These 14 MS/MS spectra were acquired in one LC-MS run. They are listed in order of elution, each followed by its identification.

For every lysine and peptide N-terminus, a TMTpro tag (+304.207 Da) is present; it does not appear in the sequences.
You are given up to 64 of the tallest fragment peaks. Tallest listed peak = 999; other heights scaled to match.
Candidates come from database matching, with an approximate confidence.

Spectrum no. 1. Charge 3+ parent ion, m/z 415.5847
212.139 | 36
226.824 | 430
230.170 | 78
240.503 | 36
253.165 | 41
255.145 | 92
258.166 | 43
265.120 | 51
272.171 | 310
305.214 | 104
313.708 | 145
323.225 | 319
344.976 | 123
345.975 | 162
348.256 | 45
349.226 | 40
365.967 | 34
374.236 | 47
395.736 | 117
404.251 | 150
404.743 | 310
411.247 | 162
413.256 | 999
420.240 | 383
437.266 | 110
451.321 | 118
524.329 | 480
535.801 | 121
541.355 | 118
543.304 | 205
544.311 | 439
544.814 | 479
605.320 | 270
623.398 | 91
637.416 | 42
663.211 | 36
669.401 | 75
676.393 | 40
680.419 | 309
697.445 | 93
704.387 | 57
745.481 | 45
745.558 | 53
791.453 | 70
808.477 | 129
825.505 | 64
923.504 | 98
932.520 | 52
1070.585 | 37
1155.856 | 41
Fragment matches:
mz,ion
272.171,y2 +PR
541.355,y4 +LR
697.445,y6 +GV
349.226,y6^2
825.505,y7 +Q
413.256,y7^2
420.240,b1 +D
605.320,b3 +QG
704.387,b4 +V
255.145,y2-NH3
411.247,y3-NH3
524.329,y4-NH3
623.398,y5-NH3
680.419,y6-NH3
808.477,y7-NH3
404.743,y7-NH3^2
676.393,a4
305.214,whole tag
Plausible peptides:
* DQGVLRPR (0.99)
PTMs: only the fixed ones; Chemical formula: C47[13C]7H94N16[15N]2O15; Observed mass: 1243.732 Da

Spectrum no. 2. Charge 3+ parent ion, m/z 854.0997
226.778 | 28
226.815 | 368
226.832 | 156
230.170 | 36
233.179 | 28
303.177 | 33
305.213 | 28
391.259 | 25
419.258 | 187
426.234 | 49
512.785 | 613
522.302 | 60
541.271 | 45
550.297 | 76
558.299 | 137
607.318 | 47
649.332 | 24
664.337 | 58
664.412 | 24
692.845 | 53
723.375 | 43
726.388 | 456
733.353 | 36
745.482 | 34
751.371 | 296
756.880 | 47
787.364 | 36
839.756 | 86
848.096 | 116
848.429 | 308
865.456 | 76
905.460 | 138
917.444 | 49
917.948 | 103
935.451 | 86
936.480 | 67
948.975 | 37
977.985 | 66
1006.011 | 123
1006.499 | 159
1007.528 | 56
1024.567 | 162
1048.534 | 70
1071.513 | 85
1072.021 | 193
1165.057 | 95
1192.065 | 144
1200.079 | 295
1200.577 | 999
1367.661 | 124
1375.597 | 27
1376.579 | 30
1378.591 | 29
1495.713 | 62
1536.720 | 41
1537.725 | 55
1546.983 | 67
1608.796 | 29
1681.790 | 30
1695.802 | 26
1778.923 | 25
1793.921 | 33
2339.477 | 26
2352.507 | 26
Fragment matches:
mz,ion
303.177,y3 +AGR
558.299,y6 +PGT
726.388,y8 +PA
1024.567,y11 +AAR
512.785,y11^2
649.332,y14^2 +GTD
692.845,y15^2 +S
756.880,y16^2 +Q
905.460,y19^2 +PSI
948.975,y20^2 +S
1006.011,y22^2 +GG
1071.513,y23^2 +M
419.258,b1 +N
550.297,b2 +M
607.318,b3 +G
664.337,b4 +G
751.371,b5 +S
848.429,b6 +P
935.451,b7 +S
1048.534,b8 +I
1536.720,b13
917.948,b16^2 +AAR
1165.057,b22^2
541.271,y6-NH3
865.456,y9-NH3
1007.528,y11-NH3
1367.661,y15-NH3
1495.713,y16-NH3
1608.796,y17-NH3
733.353,b5-H2O
917.444,b7-H2O
391.259,a1
522.302,a2
723.375,a5
848.096,p-H2O^3
426.234,int PSIQ
305.213,whole tag
1072.021,y23^2 isotope
1537.725,b13 isotope
Plausible peptides:
* NMGGSPSIQSGTDAARPAPGTAGR (0.99)
PTMs: only the fixed ones; Chemical formula: C98[13C]7H175N33[15N]2O37S; Observed mass: 2559.277 Da

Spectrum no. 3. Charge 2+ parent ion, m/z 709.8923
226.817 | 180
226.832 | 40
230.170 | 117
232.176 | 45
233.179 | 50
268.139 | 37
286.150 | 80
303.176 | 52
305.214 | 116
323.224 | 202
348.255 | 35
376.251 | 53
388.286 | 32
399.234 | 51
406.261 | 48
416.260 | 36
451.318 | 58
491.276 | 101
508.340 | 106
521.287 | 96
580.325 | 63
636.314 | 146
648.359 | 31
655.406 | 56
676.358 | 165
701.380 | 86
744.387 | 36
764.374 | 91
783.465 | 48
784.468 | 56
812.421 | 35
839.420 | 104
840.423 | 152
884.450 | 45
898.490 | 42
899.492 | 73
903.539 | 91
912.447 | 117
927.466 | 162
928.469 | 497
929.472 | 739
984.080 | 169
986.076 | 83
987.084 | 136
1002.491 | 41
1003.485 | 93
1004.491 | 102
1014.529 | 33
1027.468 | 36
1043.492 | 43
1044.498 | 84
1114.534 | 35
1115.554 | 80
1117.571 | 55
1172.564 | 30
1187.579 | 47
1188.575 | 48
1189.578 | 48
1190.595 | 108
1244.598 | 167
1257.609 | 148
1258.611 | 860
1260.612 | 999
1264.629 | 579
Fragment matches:
mz,ion
451.318,y1 +K
508.340,y2 +G
655.406,y3 +F
783.465,y4 +Q
898.490,y5 +D
406.261,b1 +T
521.287,b2 +D
636.314,b3 +D
764.374,b4 +Q
701.380,p-NH3^2
305.214,whole tag
Plausible peptides:
* TDDQFGK (0.90)
PTMs: only the fixed ones; Chemical formula: C50[13C]14H101N11[15N]4O20; Observed mass: 1417.770 Da
Looks chimeric with: ADGQYYLQR, 2+, precursor 709.37. Ions: y2 303.176, y3 416.260, b2 491.276, b4 676.358, b5 839.420, y7 927.466

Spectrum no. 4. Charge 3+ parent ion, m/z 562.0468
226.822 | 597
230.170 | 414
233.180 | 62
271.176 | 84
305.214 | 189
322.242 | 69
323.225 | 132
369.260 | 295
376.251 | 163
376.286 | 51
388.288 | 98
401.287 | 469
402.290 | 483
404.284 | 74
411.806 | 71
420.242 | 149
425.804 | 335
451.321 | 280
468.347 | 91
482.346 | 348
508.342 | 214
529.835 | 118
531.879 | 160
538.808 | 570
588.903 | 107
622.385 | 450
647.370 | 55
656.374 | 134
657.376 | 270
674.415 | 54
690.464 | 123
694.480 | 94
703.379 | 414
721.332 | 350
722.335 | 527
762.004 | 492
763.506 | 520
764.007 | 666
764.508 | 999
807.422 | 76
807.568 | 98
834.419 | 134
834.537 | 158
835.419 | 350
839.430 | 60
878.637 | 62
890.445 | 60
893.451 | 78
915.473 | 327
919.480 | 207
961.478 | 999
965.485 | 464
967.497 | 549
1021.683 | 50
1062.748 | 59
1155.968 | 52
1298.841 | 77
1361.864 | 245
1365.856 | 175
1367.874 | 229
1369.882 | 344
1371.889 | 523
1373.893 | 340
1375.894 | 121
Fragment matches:
mz,ion
451.321,y1 +K
508.342,y2 +G
622.385,y3 +N
834.537,y5 +LV
369.260,b1^2 +K
425.804,b2^2 +L
482.346,b3^2 +L
1062.748,b4 +V
531.879,b4^2
588.903,b5^2 +N
305.214,whole tag
Plausible peptides:
* KLLVNGK (0.90)
PTMs: only the fixed ones; Chemical formula: C59[13C]21H141N13[15N]6O18; Observed mass: 1683.119 Da

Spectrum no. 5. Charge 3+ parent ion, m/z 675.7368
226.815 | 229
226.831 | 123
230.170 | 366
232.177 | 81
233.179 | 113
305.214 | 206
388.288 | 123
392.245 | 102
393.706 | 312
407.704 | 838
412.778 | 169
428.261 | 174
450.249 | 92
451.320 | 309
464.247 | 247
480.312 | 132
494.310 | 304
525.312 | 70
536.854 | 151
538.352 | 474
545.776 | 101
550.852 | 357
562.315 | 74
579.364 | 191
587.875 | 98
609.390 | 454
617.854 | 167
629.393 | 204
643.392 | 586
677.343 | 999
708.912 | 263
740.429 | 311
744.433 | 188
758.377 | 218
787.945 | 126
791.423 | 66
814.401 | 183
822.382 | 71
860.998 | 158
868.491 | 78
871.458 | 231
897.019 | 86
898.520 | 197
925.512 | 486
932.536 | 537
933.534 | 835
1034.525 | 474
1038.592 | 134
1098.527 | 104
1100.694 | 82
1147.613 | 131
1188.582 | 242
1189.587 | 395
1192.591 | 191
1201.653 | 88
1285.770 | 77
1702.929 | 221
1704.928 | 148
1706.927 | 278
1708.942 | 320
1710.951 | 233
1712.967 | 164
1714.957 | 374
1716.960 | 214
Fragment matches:
mz,ion
451.320,y1 +K
538.352,y2 +S
609.390,y3 +A
740.429,y4 +M
868.491,y5 +Q
925.512,y6 +G
1038.592,y7 +L
1201.653,y8 +Y
392.245,b1 +S
412.778,b2^2 +K
494.310,b3^2 +Y
1100.694,b4 +L
550.852,b4^2
579.364,b5^2 +G
1285.770,b6 +Q
643.392,b6^2
708.912,b7^2 +M
744.433,b8^2 +A
787.945,b9^2 +S
305.214,whole tag
Plausible peptides:
* SKYLGQMASK (0.99)
PTMs: only the fixed ones; Chemical formula: C72[13C]21H156N16[15N]6O24S; Observed mass: 2024.189 Da

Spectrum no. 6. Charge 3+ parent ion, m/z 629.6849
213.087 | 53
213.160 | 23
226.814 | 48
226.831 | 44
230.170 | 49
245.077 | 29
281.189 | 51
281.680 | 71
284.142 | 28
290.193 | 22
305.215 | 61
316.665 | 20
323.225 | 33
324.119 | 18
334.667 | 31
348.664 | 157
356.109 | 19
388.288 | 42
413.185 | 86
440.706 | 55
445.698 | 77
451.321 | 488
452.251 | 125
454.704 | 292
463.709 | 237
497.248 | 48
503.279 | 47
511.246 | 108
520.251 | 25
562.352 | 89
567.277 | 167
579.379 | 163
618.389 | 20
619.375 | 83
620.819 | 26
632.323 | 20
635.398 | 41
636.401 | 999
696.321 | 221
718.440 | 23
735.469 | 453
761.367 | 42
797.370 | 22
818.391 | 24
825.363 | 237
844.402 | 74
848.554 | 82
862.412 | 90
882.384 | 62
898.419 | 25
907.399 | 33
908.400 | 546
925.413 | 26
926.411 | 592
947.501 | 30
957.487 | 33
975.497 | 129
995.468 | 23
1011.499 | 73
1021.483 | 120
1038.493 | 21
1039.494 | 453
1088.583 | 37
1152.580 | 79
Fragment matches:
mz,ion
451.321,y1 +K
579.379,y2 +Q
290.193,y2^2
636.401,y3 +G
735.469,y4 +V
848.554,y5 +I
452.251,b1 +M[+15.9949]
567.277,b2 +D
696.321,b3 +E
825.363,b4 +E
926.411,b5 +T
1039.494,b6 +L
1152.580,b7 +I
562.352,y2-NH3
281.680,y2-NH3^2
618.389,y3-H2O
619.375,y3-NH3
718.440,y4-NH3
503.279,b2-CH4SO
632.323,b3-CH4SO
761.367,b4-CH4SO
862.412,b5-CH4SO
908.400,b5-H2O
975.497,b6-CH4SO
1021.483,b6-H2O
1088.583,b7-CH4SO
797.370,a4
898.419,a5
1011.499,a6
213.160,int IV
245.077,int DE
305.215,whole tag
Plausible peptides:
* M[+15.9949]DEETLIVGQK (0.99)
PTMs: oxidation on M1; Chemical formula: C69[13C]14H141N15[15N]4O27S; Observed mass: 1886.033 Da

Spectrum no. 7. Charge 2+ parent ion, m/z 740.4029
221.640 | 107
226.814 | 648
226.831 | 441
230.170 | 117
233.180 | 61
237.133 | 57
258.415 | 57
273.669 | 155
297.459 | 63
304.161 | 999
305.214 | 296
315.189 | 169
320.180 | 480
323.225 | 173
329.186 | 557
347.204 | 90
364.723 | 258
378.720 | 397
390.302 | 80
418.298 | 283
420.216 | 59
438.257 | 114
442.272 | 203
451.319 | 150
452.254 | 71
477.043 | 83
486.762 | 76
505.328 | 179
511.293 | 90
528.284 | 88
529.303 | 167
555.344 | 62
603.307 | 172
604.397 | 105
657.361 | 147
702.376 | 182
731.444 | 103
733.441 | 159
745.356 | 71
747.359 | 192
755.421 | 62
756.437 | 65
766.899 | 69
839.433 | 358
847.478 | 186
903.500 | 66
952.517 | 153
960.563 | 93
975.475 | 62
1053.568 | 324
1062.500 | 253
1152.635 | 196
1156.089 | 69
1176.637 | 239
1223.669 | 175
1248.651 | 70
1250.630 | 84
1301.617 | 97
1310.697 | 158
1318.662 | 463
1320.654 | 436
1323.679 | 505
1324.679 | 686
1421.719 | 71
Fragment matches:
mz,ion
304.161,y2 +ER
747.359,y6
975.475,y8 +VE
1062.500,y9 +S
418.298,b1 +L
505.328,b2 +S
604.397,b3 +V
733.441,b4 +E
847.478,b5 +N
960.563,b6 +L
1176.637,b8 +TD
390.302,a1
305.214,whole tag
Plausible peptides:
* LSVENLTDER (0.99)
PTMs: only the fixed ones; Chemical formula: C56[13C]7H107N15[15N]2O23; Observed mass: 1478.791 Da

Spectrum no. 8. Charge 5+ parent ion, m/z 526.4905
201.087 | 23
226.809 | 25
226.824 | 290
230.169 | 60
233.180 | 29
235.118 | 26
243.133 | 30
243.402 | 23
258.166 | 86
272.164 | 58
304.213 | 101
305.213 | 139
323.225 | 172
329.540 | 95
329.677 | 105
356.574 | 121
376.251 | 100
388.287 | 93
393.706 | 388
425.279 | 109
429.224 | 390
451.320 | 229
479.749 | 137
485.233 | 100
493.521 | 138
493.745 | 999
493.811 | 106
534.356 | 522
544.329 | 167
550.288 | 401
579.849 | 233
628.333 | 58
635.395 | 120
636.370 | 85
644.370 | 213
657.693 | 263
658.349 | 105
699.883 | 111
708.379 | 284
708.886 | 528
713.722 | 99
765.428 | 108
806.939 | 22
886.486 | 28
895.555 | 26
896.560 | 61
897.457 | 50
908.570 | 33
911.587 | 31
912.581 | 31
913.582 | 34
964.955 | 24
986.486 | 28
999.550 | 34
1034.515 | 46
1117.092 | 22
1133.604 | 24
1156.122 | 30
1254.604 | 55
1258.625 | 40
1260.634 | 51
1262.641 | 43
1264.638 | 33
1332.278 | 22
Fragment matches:
mz,ion
304.213,y2^2 +KR
425.279,y4^2 +LE
493.811,y5^2 +H
329.540,y5^3
544.329,y6^2 +T
579.849,y7^2 +A
644.370,y8^2 +E
708.886,y9^2 +E
765.428,y10^2 +I
886.486,y12^2 +EL
657.693,y14^3 +QA
272.164,b2^2 +TH
658.349,b3 +D
329.677,b3^2
393.706,b4^2 +Q
429.224,b5^2 +A
986.486,b6 +E
493.745,b6^2
550.288,b7^2 +L
699.883,y9-H2O^2
485.233,b6-NH3^2
201.087,int AE
243.133,int EL
305.213,whole tag
Plausible peptides:
* THDQAELIEEATHLEKR (0.99)
PTMs: only the fixed ones; Chemical formula: C101[13C]14H188N28[15N]4O37; Observed mass: 2627.416 Da

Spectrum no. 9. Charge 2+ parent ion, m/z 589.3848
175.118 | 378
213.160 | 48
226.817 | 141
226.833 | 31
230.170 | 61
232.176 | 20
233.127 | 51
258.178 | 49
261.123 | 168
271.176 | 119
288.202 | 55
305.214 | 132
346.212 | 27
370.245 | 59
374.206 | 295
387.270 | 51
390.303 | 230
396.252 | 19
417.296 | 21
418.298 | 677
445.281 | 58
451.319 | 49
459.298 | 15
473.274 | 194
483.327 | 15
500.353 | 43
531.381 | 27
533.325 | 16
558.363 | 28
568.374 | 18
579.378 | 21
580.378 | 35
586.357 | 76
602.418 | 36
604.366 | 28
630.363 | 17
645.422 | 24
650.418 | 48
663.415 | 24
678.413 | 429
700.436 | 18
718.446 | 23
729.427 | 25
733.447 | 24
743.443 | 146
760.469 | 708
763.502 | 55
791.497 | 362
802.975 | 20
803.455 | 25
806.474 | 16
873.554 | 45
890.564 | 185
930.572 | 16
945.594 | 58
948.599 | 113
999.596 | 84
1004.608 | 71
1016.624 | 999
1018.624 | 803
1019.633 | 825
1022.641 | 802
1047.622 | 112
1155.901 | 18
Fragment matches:
mz,ion
175.118,y1 +R
288.202,y2 +L
387.270,y3 +V
500.353,y4 +I
663.415,y5 +Y
760.469,y6 +P
418.298,b1 +L
678.413,b3 +PY
791.497,b4 +I
890.564,b5 +V
271.176,y2-NH3
370.245,y3-NH3
483.327,y4-NH3
743.443,y6-NH3
390.303,a1
650.418,a3
763.502,a4
580.378,p-H2O^2
374.206,int PYI
473.274,int PYIV
586.357,int PYIVL
305.214,whole tag
Plausible peptides:
* LPYIVLR (0.99)
PTMs: only the fixed ones; Chemical formula: C51[13C]7H97N11[15N]2O12; Observed mass: 1176.755 Da

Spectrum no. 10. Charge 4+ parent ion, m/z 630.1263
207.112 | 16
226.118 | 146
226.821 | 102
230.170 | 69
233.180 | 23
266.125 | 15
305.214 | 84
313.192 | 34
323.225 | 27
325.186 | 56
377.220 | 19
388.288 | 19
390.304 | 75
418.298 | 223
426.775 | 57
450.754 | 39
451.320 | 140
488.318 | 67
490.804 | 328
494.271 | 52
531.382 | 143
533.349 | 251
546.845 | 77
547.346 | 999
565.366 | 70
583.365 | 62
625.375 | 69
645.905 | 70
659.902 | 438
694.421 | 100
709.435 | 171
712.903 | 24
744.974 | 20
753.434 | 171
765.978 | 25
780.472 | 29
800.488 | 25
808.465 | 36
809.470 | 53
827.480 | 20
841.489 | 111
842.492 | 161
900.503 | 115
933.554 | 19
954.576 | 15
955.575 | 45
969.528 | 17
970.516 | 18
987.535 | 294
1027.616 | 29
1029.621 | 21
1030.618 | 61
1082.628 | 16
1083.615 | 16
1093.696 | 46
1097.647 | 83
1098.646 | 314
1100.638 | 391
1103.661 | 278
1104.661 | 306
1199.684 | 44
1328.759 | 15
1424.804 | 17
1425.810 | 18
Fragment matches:
mz,ion
488.318,y4
625.375,y5 +H
313.192,y5^2
753.434,y7 +GA
377.220,y7^2
900.503,y8 +F
450.754,y8^2
987.535,y9 +S
494.271,y9^2
1199.684,y11 +VL
1424.804,y13 +PQ
712.903,y13^2
426.775,b2^2 +KD
490.804,b4^2 +AG
547.346,b5^2 +I
659.902,b7^2 +PQ
709.435,b8^2 +V
765.978,b9^2 +L
969.528,y9-H2O
970.516,y9-NH3
800.488,b10-H2O^2
226.118,int PQ
266.125,int GAH
325.186,int PQV
305.214,whole tag
1425.810,y13 isotope
Plausible peptides:
* KDAGIPQVLSFGAHSLLR (0.99)
PTMs: only the fixed ones; Chemical formula: C102[13C]14H191N27[15N]4O30; Observed mass: 2516.476 Da

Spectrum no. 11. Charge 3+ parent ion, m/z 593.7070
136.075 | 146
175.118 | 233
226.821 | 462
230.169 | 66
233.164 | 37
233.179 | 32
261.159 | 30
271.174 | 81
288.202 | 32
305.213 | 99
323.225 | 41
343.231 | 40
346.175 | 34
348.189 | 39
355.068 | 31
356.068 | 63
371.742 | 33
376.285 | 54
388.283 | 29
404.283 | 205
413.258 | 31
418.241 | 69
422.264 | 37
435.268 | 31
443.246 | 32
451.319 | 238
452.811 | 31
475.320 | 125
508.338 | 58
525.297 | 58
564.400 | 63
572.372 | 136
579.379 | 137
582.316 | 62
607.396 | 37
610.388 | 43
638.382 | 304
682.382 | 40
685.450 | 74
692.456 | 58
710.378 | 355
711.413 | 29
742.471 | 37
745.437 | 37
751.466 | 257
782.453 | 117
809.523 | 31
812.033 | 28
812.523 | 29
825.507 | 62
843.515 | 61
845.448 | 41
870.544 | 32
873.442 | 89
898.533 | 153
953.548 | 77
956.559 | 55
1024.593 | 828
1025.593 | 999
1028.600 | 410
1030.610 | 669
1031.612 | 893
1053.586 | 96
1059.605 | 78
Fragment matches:
mz,ion
451.319,y1 +K
579.379,y2 +Q
692.456,y3 +I
404.283,b1 +V
572.372,b3 +PA
685.450,b4 +L
742.471,b5 +G
843.515,b6 +T
825.507,b6-H2O
956.559,b7-H2O
376.285,a1
305.213,whole tag
Plausible peptides:
* VPALGTMLIQK (0.90)
PTMs: only the fixed ones; Chemical formula: C69[13C]14H145N15[15N]4O20S; Observed mass: 1778.099 Da

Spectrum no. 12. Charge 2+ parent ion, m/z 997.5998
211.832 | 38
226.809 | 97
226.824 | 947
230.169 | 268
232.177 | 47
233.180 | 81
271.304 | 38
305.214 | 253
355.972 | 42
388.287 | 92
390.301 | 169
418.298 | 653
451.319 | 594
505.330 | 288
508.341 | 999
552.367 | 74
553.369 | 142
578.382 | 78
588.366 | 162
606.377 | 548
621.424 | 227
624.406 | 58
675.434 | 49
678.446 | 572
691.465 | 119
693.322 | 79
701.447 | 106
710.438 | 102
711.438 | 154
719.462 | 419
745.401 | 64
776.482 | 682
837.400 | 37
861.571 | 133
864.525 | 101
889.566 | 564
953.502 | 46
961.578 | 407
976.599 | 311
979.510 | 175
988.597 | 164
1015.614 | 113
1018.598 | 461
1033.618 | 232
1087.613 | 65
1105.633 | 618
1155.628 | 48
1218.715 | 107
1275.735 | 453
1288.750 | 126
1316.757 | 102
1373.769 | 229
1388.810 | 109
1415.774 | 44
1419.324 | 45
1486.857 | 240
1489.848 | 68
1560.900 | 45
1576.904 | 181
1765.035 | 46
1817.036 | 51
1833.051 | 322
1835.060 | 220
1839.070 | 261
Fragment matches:
mz,ion
451.319,y1 +K
508.341,y2 +G
621.424,y3 +I
678.446,y4 +G
864.525,y5 +W
961.578,y6 +P
1018.598,y7 +G
1105.633,y8 +S
1218.715,y9 +I
1275.735,y10 +G
1388.810,y11 +I
1576.904,y13 +ST
418.298,b1 +L
505.330,b2 +S
606.377,b3 +T
719.462,b4 +I
776.482,b5 +G
889.566,b6 +I
976.599,b7 +S
1033.618,b8 +G
1316.757,b10 +PW
1373.769,b11 +G
1486.857,b12 +I
1087.613,y8-H2O
588.366,b3-H2O
701.447,b4-H2O
1015.614,b8-H2O
390.301,a1
578.382,a3
691.465,a4
861.571,a6
1288.750,a10
988.597,p-H2O^2
305.214,whole tag
Plausible peptides:
* LSTIGISGPWGIGK (0.99)
PTMs: only the fixed ones; Chemical formula: C80[13C]14H154N18[15N]4O24; Observed mass: 1993.185 Da

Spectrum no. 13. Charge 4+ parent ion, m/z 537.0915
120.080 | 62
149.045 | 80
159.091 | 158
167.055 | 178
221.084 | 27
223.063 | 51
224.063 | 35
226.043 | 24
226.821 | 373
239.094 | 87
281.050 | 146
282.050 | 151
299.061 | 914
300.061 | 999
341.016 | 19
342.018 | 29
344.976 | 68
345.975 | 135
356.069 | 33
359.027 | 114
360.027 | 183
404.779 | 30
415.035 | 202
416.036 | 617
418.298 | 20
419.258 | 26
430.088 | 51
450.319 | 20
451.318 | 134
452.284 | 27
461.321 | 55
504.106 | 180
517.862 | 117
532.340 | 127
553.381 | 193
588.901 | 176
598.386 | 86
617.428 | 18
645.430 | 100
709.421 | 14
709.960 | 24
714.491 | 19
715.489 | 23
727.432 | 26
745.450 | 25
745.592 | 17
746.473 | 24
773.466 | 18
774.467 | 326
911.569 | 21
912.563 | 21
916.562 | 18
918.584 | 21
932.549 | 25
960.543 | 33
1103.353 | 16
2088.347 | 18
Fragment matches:
mz,ion
451.318,y1 +K
598.386,y2 +F
727.432,y3 +E
404.779,b2^2 +KA
461.321,b3^2 +L
517.862,b4^2 +L
553.381,b5^2 +A
588.901,b6^2 +A
709.960,b8^2 +LE
709.421,y3-H2O
120.080,imm(F)
Plausible peptides:
* KALLAALEEFK (0.90)
PTMs: only the fixed ones; Chemical formula: C82[13C]21H172N16[15N]6O25; Observed mass: 2144.337 Da

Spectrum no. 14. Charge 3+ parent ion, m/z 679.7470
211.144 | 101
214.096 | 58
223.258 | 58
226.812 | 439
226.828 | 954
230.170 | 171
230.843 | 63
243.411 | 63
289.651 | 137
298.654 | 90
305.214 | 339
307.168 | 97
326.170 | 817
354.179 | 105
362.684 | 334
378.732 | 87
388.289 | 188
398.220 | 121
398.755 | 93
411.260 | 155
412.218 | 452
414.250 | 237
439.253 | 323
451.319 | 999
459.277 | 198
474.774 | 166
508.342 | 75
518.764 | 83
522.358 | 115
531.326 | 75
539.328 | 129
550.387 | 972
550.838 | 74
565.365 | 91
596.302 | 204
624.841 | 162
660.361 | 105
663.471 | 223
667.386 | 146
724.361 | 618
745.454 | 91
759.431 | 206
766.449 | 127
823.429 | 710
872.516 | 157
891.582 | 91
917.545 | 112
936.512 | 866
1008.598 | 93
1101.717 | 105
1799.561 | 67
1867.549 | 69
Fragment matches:
mz,ion
451.319,y1 +K
550.387,y2 +V
663.471,y3 +L
891.582,y5 +DL
1101.717,y7 +PL
596.302,b3 +M[+15.9949]SG
724.361,b4 +Q
823.429,b5 +V
936.512,b6 +L
660.361,b4-CH4SO
759.431,b5-CH4SO
872.516,b6-CH4SO
326.170,int PLD
439.253,int LPLD
305.214,whole tag
Plausible peptides:
* M[+15.9949]SGQVLPLDLLVK (0.99)
PTMs: oxidation on M1; Chemical formula: C80[13C]14H163N17[15N]4O25S; Observed mass: 2036.219 Da

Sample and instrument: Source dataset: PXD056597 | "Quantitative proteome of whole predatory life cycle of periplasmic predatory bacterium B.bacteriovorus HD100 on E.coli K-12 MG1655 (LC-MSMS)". The sample was sourced from Bdellovibrio bacteriovorus HD100. Sample conditions: strain: HD100 and K-12 MG1655; material: cell pellet; genotype: wild type; medium: Ca/HEPES buffer. Protease used: trypsin. The instrument in this experiment was Orbitrap Fusion Lumos.